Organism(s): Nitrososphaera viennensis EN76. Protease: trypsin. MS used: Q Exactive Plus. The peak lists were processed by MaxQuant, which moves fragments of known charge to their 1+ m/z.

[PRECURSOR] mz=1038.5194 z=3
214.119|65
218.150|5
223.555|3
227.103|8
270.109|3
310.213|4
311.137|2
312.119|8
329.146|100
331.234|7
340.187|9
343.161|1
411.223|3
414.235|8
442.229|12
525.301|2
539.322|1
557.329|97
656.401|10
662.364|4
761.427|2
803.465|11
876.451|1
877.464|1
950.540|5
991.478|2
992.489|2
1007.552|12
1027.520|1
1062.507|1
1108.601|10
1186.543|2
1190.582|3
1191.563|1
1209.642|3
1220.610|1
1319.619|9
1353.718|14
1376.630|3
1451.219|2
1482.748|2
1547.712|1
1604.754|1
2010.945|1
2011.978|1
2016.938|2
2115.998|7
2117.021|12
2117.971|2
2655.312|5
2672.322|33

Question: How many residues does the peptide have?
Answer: It has 29 residues.

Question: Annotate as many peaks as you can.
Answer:
* 218.150 = y2 +AK
* 331.234 = y3 +I
* 557.329 = y5 +PE
* 656.401 = y6 +V
* 803.465 = y7 +F
* 950.540 = y8 +F
* 1007.552 = y9 +G
* 1108.601 = y10 +T
* 1209.642 = y11 +T
* 1353.718 = y13 +GS
* 1482.748 = y14 +E
* 2010.945 = y19
* 2672.322 = y25
* 214.119 = b2 +NV
* 329.146 = b3 +D
* 442.229 = b4 +I
* 539.322 = y5-H2O
* 2655.312 = y25-NH3
* 311.137 = b3-H2O
* 312.119 = b3-NH3
* 414.235 = a4
* 227.103 = int. PE
* 310.213 = int. IPV
* 340.187 = int. PEI
* 411.223 = int. PEIA
* 525.301 = int. PVISQ
* 662.364 = int. PVISQH

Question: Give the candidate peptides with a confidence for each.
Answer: NVDIPVISQHVDDAQEGSTTGFFVPEIAK
ID confidence: near certain